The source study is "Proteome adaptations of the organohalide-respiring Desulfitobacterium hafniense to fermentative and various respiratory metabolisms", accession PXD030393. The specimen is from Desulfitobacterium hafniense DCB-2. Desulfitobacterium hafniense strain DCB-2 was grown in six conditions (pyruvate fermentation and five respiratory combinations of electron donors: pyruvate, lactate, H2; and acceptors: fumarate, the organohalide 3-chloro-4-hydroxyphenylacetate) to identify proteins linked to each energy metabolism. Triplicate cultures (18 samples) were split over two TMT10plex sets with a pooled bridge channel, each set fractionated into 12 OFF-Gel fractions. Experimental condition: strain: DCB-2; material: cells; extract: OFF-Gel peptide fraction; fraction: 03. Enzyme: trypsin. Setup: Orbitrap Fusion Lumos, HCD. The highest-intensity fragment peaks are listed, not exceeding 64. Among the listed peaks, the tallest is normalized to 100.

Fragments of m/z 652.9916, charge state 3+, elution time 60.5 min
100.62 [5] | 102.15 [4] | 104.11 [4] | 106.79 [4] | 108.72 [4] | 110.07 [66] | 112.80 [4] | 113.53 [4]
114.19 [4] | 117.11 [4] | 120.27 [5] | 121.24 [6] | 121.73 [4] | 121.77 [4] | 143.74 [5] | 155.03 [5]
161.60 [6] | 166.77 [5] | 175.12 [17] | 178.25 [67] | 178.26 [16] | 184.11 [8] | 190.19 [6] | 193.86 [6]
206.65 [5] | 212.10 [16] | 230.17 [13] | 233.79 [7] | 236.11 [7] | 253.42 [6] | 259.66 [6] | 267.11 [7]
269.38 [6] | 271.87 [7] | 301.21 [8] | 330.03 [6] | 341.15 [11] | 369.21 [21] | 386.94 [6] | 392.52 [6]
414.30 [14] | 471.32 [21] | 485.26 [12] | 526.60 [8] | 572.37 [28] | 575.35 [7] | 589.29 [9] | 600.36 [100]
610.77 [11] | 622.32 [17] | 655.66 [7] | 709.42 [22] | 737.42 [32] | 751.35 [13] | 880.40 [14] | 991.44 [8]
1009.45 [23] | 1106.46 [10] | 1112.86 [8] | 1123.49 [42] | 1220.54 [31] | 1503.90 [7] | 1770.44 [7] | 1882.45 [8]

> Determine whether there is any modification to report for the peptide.
Yes, record a TMT 6/10/11-plex tag on the N-terminus.

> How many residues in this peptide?
The peptide has 14 residues.

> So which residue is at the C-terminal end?
R, that is, arginine.

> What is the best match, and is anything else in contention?
[+229.1629]-ALGEHPNEEEHFYR [secure]

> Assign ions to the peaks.
H immonium at 110.07; y1 at 175.12; internal PN-CO at 184.11; internal PN at 212.10; whole tag at 230.17; internal EH at 267.11; b1 at 301.21; internal PNE at 341.15; b5²⁺ at 369.21; b2 at 414.30; b3 at 471.32; y3 at 485.26; a4 at 572.37; b4 at 600.36; y9²⁺ at 610.77; y4 at 622.32; a5 at 709.42; b5 at 737.42; y5 at 751.35; y6 at 880.40; y7-H2O at 991.44; y7 at 1009.45; y8-NH3 at 1106.46; y8 at 1123.49; y9 at 1220.54